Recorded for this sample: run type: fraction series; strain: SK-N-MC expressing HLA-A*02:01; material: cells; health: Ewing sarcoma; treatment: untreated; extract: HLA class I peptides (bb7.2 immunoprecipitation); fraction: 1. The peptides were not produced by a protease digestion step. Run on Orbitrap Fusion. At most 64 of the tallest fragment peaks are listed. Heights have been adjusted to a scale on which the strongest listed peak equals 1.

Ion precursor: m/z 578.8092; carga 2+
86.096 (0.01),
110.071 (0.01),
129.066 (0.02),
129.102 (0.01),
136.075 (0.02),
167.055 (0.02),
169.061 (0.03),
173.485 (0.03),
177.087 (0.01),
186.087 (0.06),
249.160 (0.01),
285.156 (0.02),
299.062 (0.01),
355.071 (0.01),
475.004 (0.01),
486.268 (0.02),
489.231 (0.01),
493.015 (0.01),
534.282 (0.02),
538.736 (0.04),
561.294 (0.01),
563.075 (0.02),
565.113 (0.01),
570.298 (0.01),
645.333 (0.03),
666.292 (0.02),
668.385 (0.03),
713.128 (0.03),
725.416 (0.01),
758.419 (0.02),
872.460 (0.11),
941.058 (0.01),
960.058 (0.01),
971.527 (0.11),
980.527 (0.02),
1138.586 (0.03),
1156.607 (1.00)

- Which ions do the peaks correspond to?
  [(177.087, "y2 +SA"), (489.231, "y6"), (645.333, "y7 +R"), (758.419, "y8 +L"), (872.460, "y9 +N"), (971.527, "y10 +V"), (486.268, "y10(2+)"), (186.087, "b2 +GQ"), (285.156, "b3 +V"), (668.385, "b6 +NLR"), (980.527, "b10"), (534.282, "b11(2+) +S"), (169.061, "b2-NH3"), (570.298, "prec-NH3(2+)"), (1156.607, "prec"), (86.096, "imm L/I")]

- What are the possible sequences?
  GQVNLRGPGTSA
Match confidence: very strong, 99%